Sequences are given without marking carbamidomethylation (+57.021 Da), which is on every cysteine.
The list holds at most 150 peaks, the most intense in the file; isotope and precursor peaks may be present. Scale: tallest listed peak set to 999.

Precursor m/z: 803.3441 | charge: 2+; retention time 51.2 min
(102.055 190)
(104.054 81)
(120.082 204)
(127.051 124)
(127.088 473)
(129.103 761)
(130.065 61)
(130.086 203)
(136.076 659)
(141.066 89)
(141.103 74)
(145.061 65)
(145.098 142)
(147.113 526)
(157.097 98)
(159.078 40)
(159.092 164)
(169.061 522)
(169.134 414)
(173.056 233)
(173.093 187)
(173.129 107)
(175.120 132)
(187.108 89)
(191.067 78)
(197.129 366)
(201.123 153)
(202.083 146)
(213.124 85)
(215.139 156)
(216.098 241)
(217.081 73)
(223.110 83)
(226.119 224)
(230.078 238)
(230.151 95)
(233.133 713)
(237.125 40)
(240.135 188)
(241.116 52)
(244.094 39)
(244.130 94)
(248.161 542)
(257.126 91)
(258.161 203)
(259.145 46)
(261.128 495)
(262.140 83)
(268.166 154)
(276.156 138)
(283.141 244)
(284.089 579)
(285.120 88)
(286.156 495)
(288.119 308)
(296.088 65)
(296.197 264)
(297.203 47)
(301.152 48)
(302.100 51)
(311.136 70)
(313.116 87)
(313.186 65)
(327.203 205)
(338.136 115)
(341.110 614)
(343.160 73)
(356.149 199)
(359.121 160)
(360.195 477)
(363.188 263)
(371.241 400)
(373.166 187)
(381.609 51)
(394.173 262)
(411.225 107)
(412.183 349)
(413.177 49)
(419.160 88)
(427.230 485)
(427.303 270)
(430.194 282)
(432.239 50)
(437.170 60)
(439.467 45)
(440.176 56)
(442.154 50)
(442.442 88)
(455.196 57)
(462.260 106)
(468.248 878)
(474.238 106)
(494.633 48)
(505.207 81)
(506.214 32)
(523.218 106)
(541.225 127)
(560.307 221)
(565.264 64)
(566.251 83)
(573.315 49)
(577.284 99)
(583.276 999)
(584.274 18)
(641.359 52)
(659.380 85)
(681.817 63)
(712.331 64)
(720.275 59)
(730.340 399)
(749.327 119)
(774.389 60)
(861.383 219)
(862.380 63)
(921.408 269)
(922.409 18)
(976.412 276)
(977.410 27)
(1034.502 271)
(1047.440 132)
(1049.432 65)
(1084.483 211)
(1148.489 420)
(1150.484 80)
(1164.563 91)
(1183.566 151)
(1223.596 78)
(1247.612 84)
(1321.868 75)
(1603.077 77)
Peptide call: EGDGVTADMFN(+0.98)GYTK (secure, 99%)
Modified residues: deamidation on N11 | Molecular formula: C68H100N16O27S | Theoretical neutral mass: 1604.6665 Da | Precursor mass error: +4.5 ppm | Share of listed intensity explained: 40% | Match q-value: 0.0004 | Source protein: Ferritin/DPS domain-containing protein (HMPREF9195_00594, A0AA87NTL7) | Protein positions: 118-132 | Measured neutral mass: 1604.674 Da
Peak identities:
102.055 → a1
104.054 → Imm-M
120.082 → Imm-F
129.103 → y1-H2O
130.086 → y1-NH3
136.076 → Imm-Y
147.113 → y1
159.078 → a2
169.061 → b2-H2O
230.078 → int GDG
230.151 → y2-H2O
248.161 → y2
284.089 → b3-H2O
288.119 → int TAD
302.100 → b3
341.110 → b4-H2O
359.121 → b4
411.225 → y3
419.160 → int TADM
437.170 → int N(+0.98)GYT
440.176 → b5-H2O
468.248 → y4
541.225 → b6-H2O
565.264 → y5-H2O
566.251 → y5-NH3
583.276 → y5
584.274 → y5 isotope
712.331 → y6-H2O
730.340 → y6
861.383 → y7
862.380 → y7 isotope
976.412 → y8
977.410 → y8 isotope
1047.440 → y9
1148.489 → y10

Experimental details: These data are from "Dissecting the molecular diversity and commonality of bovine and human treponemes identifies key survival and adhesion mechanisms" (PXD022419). Recorded for this sample: organism: Treponema sp. T19; material: cell pellet. Digestion: trypsin. Tandem mass spectra were obtained on Q Exactive.